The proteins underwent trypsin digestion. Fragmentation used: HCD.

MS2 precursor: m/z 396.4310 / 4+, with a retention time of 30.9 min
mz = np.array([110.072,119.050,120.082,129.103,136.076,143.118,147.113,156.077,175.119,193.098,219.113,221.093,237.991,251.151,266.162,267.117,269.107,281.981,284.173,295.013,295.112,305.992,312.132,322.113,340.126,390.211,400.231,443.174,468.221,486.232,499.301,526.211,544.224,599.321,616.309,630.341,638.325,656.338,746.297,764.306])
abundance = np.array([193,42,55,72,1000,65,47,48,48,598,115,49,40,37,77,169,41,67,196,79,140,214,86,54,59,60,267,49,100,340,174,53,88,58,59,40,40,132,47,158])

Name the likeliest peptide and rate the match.
GYSSHMTYGISDHK
P(correct): 99%

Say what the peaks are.
mz,ion
110.072,Imm-H
129.103,y1-H2O+
136.076,Imm-Y
147.113,y1+
193.098,a2+
221.093,b2+
266.162,y2-H2O+
269.107,int HM
284.173,y2+
312.132,int SSH
322.113,int SDH-H2O
340.126,int SDH
443.174,int SSHM
468.221,y4-H2O+
486.232,y4+
599.321,y5+
638.325,y6-H2O+
656.338,y6+
746.297,b7-H2O+
764.306,b7+